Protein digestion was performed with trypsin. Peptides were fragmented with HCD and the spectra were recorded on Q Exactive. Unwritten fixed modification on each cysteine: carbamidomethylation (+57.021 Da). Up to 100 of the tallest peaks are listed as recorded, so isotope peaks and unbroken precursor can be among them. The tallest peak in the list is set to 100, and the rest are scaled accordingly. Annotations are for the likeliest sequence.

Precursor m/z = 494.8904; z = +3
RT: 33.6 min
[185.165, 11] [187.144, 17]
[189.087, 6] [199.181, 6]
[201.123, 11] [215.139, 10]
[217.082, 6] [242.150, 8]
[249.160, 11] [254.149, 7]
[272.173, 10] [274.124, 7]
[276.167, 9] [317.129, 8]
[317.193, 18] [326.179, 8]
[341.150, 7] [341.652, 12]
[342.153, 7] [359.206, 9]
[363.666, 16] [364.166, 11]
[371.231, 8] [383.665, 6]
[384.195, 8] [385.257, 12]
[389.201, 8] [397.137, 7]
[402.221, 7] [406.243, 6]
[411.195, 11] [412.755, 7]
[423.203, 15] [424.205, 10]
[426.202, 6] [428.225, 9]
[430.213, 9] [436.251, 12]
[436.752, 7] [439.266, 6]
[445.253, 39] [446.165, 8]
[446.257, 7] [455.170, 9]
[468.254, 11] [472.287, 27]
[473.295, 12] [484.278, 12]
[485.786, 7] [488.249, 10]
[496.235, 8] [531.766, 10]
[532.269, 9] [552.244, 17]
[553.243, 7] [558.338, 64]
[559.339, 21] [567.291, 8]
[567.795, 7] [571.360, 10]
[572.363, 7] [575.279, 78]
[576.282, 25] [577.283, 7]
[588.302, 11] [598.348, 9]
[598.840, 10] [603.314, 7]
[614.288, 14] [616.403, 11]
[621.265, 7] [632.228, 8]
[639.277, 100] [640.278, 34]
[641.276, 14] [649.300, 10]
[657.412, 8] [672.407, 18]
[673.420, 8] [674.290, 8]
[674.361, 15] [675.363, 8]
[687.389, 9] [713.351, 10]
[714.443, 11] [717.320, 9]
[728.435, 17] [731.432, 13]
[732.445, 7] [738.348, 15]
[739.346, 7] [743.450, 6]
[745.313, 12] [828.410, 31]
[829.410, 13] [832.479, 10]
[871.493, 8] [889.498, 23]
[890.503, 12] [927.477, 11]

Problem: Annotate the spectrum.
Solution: 276.167 is y2 +TR | 423.203 is y3 +M[+15.9949] | 552.244 is y4 +E | 639.277 is y5 +S | 738.348 is y6 +V | 274.124 is b2 +IC | 430.213 is b4 +GV | 674.290 is b6 +ED | 745.313 is b7 +A | 359.206 is y3-CH4SO | 488.249 is y4-CH4SO | 575.279 is y5-CH4SO | 621.265 is y5-H2O | 402.221 is a4 | 553.243 is y4 M+1 | 576.282 is y5-CH4SO M+1 | 577.283 is y5-CH4SO M+2 | 640.278 is y5 M+1 | 641.276 is y5 M+2 | 739.346 is y6 M+1

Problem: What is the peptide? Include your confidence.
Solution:
* ICGVEDAVSEM[+15.9949]TR [confident]

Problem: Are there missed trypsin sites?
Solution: No missed sites.

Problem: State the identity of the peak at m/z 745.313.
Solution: m/z: 745.313 | Ion: b7 | Description: the first 7 residues (ICGVEDA), charge 1+